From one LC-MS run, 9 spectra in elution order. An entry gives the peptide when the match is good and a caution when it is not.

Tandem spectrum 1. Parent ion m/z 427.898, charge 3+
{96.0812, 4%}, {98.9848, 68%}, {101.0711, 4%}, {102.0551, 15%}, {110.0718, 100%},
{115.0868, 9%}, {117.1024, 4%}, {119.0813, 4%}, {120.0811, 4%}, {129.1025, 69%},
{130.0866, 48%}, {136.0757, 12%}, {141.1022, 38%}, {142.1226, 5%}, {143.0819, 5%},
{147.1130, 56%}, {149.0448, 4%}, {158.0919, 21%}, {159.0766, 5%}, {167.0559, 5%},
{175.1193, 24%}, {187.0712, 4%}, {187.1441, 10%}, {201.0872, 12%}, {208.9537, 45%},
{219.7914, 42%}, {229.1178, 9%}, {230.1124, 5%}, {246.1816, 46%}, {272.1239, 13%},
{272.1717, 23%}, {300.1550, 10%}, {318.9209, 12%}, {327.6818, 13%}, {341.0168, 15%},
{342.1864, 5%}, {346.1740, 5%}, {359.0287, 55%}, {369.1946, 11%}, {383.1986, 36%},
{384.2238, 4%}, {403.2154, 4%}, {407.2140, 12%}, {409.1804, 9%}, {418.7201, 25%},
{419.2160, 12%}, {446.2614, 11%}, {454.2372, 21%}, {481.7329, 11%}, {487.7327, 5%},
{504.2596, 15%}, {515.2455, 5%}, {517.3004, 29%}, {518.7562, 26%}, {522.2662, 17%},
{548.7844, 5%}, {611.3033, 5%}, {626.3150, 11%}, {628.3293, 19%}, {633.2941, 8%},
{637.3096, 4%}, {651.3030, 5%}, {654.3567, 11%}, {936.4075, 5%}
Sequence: K[+57.0215]AEELHAAEVK
Estimated confidence: tentative, 60%
Lower-ranked matches: [+57.0215]-KAEELHAAEVK (speculative, 5%)
Localization is not certain.
Observed mass: 1280.672 Da
Annotation for the first candidate:
147.1130 → y1
246.1816 → y2
446.2614 → y4
517.3004 → y5
654.3567 → y6
327.6818 → y6²⁺
384.2238 → y7²⁺
548.7844 → y10²⁺
515.2455 → b4
628.3293 → b5
383.1986 → b6²⁺
418.7201 → b7²⁺
454.2372 → b8²⁺
518.7562 → b9²⁺
129.1025 → y1-H2O
130.0866 → y1-NH3
504.2596 → y9-H2O²⁺
120.0811 → b2-H2O²⁺
611.3033 → b5-NH3
115.0868 → int AA-CO
143.0819 → int AA
201.0872 → int AE
229.1178 → int EV
272.1239 → int AAE
300.1550 → int AEV
409.1804 → int HAAE
102.0551 → immonium E
110.0718 → immonium H

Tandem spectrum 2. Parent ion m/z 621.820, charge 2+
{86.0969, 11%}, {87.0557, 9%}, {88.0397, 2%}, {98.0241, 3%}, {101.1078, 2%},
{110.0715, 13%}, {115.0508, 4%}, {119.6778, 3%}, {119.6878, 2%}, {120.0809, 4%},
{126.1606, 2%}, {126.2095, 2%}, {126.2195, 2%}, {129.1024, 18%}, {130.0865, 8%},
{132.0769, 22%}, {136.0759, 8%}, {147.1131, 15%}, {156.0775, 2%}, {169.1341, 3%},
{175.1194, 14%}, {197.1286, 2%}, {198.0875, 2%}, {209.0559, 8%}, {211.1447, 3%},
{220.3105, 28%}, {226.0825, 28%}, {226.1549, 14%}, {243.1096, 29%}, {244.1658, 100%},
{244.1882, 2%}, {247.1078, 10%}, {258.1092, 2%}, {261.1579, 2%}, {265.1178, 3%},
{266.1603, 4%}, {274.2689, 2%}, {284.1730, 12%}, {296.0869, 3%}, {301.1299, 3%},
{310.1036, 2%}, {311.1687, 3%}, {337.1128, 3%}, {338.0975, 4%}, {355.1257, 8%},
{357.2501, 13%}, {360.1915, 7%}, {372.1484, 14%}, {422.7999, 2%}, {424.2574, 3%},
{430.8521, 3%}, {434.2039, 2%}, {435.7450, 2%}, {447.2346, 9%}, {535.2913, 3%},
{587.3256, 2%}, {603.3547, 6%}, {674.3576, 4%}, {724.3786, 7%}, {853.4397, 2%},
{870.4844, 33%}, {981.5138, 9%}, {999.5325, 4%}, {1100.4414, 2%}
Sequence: NQEPVNLYHK via the M+1 peak
Estimated confidence: firm, 99%
Monoisotopic mass: 1240.6200 Da
Share of listed intensity explained: 45%
Cleavages seen: 6 of 9
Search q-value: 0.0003
Observed mass: 1241.625 Da (M+1 peak)
Annotation:
147.1131 → y1
284.1730 → y2
447.2346 → y3
674.3576 → y5
870.4844 → y7
435.7450 → y7²⁺
999.5325 → y8
243.1096 → b2
372.1484 → b3
129.1024 → y1-H2O
130.0865 → y1-NH3
266.1603 → y2-H2O
981.5138 → y8-H2O
226.0825 → b2-NH3
355.1257 → b3-NH3
87.0557 → a1
424.2574 → int PVNL
724.3786 → int PVNLYH
86.0969 → immonium L/I
101.1078 → immonium K
110.0715 → immonium H
136.0759 → immonium Y

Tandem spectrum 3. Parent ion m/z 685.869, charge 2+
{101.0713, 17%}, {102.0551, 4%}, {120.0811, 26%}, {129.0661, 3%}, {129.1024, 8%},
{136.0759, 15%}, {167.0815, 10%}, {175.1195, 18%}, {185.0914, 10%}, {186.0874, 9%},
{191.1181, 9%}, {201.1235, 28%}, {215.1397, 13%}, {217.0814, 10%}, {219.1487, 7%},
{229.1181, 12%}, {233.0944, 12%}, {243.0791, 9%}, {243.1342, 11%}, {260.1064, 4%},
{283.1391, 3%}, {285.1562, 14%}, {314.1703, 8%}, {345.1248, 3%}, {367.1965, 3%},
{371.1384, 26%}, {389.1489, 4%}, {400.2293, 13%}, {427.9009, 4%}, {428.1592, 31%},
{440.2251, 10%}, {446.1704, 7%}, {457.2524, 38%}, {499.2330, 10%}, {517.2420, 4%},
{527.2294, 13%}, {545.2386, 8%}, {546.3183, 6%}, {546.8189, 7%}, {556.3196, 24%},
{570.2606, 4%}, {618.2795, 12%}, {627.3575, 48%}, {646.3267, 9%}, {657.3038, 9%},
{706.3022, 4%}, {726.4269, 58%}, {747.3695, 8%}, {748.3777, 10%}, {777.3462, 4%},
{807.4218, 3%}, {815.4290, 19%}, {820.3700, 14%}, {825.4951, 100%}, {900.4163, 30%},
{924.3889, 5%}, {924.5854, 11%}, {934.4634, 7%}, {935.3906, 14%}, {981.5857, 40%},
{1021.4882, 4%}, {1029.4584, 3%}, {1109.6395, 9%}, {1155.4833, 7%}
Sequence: EMQGVVVAVGPGAR via the M+1 peak
Estimated confidence: firm, 99%
Monoisotopic mass: 1368.7184 Da
Share of listed intensity explained: 58%
Cleavages seen: 10 of 13
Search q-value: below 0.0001
Observed mass: 1369.723 Da (M+1 peak)
Annotation:
175.1195 → y1
400.2293 → y4
457.2524 → y5
556.3196 → y6
627.3575 → y7
726.4269 → y8
825.4951 → y9
981.5857 → y11
1109.6395 → y12
389.1489 → b3
446.1704 → b4
545.2386 → b5
440.2251 → y5-NH3
243.0791 → b2-H2O
371.1384 → b3-H2O
428.1592 → b4-H2O
527.2294 → b5-H2O
102.0551 → a1
233.0944 → a2
517.2420 → a5
129.0661 → int GA
186.0874 → int QG
260.1064 → int MQ
283.1391 → int GPGA
285.1562 → int QGV
101.0713 → immonium Q

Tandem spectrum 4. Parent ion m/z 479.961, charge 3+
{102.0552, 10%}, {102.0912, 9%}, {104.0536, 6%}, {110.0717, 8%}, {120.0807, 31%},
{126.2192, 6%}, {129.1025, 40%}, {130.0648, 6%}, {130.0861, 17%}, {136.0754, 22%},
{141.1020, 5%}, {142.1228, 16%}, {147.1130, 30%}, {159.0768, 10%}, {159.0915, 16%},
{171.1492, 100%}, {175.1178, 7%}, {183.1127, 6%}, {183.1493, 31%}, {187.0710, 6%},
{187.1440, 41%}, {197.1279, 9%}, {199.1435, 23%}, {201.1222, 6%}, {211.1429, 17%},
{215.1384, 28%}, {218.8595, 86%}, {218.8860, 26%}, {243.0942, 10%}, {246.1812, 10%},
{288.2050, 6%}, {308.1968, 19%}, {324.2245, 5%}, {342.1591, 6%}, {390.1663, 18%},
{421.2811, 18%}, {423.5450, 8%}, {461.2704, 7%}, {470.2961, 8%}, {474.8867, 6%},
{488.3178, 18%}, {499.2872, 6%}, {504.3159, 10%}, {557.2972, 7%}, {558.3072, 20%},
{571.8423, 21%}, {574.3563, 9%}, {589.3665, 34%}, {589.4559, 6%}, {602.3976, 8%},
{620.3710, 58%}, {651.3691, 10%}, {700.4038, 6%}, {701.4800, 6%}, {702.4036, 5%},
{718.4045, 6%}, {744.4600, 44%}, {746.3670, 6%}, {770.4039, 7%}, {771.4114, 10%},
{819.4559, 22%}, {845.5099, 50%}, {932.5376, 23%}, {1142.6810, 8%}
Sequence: VVPPILTETGK[+57.0215]VK
Estimated confidence: fair, 75%
Observed mass: 1436.861 Da
Annotation:
147.1130 → y1
246.1812 → y2
488.3178 → y4
589.3665 → y5
718.4045 → y6
819.4559 → y7
932.5376 → y8
1142.6810 → y10
571.8423 → y10²⁺
620.3710 → y11²⁺
199.1435 → b2
129.1025 → y1-H2O
130.0861 → y1-NH3
700.4038 → y6-H2O
171.1492 → a2
308.1968 → int PPI
421.2811 → int PPIL
651.3691 → int PPILTE
102.0552 → immonium E

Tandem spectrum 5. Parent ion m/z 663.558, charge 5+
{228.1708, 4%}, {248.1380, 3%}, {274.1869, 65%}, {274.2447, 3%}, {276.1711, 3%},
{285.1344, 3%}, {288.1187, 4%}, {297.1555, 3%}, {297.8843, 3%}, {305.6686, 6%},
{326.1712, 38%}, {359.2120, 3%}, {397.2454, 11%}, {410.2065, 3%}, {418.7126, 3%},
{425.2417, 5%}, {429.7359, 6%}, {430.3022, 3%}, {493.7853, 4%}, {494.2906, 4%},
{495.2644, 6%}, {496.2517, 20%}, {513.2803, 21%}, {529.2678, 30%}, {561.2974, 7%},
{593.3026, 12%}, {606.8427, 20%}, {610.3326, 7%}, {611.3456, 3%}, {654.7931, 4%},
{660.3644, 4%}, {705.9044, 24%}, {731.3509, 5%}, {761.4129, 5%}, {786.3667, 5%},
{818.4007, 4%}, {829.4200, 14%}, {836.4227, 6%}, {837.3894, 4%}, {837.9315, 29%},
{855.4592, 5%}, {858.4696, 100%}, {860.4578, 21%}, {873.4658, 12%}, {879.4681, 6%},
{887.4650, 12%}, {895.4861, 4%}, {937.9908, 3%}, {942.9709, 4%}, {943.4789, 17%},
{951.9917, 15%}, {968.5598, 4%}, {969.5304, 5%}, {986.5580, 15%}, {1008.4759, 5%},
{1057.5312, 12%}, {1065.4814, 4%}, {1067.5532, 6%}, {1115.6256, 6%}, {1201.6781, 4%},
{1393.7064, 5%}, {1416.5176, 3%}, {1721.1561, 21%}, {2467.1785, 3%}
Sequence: QIRDPPEGDVIRPSNVEPIDVKPTVTADVR via the M+1 peak
Estimated confidence: good, 90%
Monoisotopic mass: 3311.7474 Da
Share of listed intensity explained: 69%
Cleavages seen: 13 of 29
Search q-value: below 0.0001
Observed mass: 3312.754 Da (M+1 peak)
Annotation:
274.1869 → y2
561.2974 → y5
660.3644 → y6
761.4129 → y7
858.4696 → y8
429.7359 → y8²⁺
986.5580 → y9
493.7853 → y9²⁺
705.9044 → y13²⁺
513.2803 → b4
610.3326 → b5
305.6686 → b5²⁺
836.4227 → b7
418.7126 → b7²⁺
1008.4759 → b9
837.9315 → b15²⁺
887.4650 → b16²⁺
951.9917 → b17²⁺
968.5598 → y9-H2O
969.5304 → y9-NH3
495.2644 → b4-H2O
496.2517 → b4-NH3
248.1380 → b4-H2O²⁺
593.3026 → b5-NH3
297.1555 → b5-NH3²⁺
818.4007 → b7-H2O
410.2065 → b7-NH3²⁺
829.4200 → b15-NH3²⁺
942.9709 → b17-H2O²⁺
943.4789 → b17-NH3²⁺
228.1708 → int VK
288.1187 → int TAD
326.1712 → int VEP
425.2417 → int PIDV
494.2906 → y9²⁺ iso1

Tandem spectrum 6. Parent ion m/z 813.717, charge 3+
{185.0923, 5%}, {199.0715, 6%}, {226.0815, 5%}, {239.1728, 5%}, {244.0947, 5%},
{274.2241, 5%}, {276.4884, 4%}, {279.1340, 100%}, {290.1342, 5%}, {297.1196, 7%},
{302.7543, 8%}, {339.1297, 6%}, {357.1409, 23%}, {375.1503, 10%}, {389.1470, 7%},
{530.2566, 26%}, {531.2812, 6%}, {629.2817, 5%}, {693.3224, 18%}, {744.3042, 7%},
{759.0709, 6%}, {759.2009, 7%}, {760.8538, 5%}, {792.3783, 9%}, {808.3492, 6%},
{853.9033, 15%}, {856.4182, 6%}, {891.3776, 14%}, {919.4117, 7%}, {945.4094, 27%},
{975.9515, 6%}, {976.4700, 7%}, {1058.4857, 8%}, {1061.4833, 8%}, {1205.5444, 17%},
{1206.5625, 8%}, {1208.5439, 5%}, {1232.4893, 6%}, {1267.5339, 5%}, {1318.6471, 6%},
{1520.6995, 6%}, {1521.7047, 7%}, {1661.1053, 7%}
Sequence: DTTGILMWSDIFLHDYPNGDK via the M+1 peak
Estimated confidence: firm, 99%
Monoisotopic mass: 2437.1260 Da
Share of listed intensity explained: 44%
Cleavages seen: 12 of 20
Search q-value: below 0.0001
Observed mass: 2438.129 Da (M+1 peak)
Annotation:
530.2566 → y5
693.3224 → y6
808.3492 → y7
945.4094 → y8
1058.4857 → y9
1205.5444 → y10
1318.6471 → y11
1520.6995 → y13
760.8538 → y13²⁺
853.9033 → y14²⁺
919.4117 → y15²⁺
975.9515 → y16²⁺
375.1503 → b4
199.0715 → b2-H2O
357.1409 → b4-H2O
290.1342 → a3
389.1470 → int WSD
1521.7047 → y13 iso1

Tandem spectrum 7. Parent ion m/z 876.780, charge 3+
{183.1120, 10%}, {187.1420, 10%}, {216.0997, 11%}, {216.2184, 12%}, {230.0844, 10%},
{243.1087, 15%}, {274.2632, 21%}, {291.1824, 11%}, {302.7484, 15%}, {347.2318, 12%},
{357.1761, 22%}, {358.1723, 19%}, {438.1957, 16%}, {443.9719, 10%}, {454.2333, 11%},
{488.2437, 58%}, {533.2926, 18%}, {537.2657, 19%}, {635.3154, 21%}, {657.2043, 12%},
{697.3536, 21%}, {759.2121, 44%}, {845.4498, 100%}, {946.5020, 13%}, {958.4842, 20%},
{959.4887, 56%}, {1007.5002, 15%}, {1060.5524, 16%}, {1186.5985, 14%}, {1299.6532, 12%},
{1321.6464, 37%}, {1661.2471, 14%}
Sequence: VSGNPVPEVQWLFNNTPLFPSER via the M+1 peak
Estimated confidence: good, 90%
Monoisotopic mass: 2626.3180 Da
Share of listed intensity explained: 50%
Cleavages seen: 8 of 22
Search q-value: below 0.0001
Observed mass: 2627.318 Da (M+1 peak)
Annotation:
488.2437 → y4
635.3154 → y5
845.4498 → y7
946.5020 → y8
1060.5524 → y9
1321.6464 → y11
358.1723 → b4
1007.5002 → b10
438.1957 → b5-NH3
537.2657 → b6-NH3
216.0997 → int NT
357.1761 → int EVQ

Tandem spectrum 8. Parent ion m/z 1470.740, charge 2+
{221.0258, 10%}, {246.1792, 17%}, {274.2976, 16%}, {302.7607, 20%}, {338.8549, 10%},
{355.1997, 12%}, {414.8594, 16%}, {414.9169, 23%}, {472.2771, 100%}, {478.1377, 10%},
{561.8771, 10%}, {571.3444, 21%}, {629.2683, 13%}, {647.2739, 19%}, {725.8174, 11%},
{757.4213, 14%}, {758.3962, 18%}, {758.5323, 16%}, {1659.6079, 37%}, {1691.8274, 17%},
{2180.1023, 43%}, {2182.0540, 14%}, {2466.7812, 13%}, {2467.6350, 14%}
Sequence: TAWSNSIPMFIGNTSYEGLLWVPEVK via the M+1 peak
Estimated confidence: tentative, 60%
Observed mass: 2939.465 Da (M+1 peak)
Annotation:
246.1792 → y2
472.2771 → y4
571.3444 → y5
757.4213 → y6
2180.1023 → y19
647.2739 → b6
629.2683 → b6-H2O

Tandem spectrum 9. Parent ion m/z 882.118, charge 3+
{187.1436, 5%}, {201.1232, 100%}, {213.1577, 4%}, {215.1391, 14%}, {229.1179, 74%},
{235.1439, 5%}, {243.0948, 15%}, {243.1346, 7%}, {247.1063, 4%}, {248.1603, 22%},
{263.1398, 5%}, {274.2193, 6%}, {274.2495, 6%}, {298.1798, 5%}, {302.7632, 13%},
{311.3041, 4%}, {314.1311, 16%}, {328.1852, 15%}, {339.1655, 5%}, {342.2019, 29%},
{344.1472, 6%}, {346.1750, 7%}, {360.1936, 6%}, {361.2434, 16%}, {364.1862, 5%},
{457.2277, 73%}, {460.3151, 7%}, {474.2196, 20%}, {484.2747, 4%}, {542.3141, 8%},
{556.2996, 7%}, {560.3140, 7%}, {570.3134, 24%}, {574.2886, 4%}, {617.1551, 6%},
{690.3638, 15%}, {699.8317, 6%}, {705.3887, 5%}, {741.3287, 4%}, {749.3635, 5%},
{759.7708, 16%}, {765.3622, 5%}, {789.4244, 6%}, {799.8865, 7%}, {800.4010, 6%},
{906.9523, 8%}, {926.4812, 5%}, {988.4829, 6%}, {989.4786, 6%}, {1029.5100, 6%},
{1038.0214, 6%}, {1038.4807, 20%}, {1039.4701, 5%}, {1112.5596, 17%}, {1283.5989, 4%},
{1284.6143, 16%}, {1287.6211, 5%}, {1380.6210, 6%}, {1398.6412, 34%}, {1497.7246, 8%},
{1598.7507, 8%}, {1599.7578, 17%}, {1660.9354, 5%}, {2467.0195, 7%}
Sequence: DLLDIVYTLTVNGN[+0.9840]GEHVDDVLTK
Estimated confidence: good, 90%
Lower-ranked matches: DLLDIVYTLTVN[+0.9840]GNGEHVDDVLTK (speculative, 5%)
Localization is not certain.
Monoisotopic mass: 2643.3279 Da
Share of listed intensity explained: 70%
Cleavages seen: 17 of 23
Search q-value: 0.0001
Observed mass: 2643.332 Da
Annotation for the first candidate:
248.1603 → y2
361.2434 → y3
460.3151 → y4
690.3638 → y6
789.4244 → y7
926.4812 → y8
1112.5596 → y10
1284.6143 → y12
1398.6412 → y13
699.8317 → y13²⁺
1497.7246 → y14
749.3635 → y14²⁺
1598.7507 → y15
799.8865 → y15²⁺
906.9523 → y17²⁺
988.4829 → y18²⁺
1038.0214 → y19²⁺
229.1179 → b2
342.2019 → b3
457.2277 → b4
570.3134 → b5
1380.6210 → y13-H2O
1029.5100 → y19-NH3²⁺
201.1232 → a2
542.3141 → a5
187.1436 → int TL-CO
213.1577 → int IV
215.1391 → int TL
235.1439 → int VY-CO
263.1398 → int VY
328.1852 → int DIV
346.1750 → int VYT-H2O
364.1862 → int VYT

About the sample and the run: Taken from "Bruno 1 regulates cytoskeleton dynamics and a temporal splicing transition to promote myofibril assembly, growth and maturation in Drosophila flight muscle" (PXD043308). Organism of origin: Drosophila melanogaster. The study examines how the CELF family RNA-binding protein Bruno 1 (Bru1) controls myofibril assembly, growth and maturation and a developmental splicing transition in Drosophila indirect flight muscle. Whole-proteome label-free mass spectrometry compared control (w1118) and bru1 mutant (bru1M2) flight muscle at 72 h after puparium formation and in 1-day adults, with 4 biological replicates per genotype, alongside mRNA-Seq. Experimental condition: material: flight muscle. The digest was prepared with trypsin. Which instrument and fragmentation? Q Exactive HF and HCD.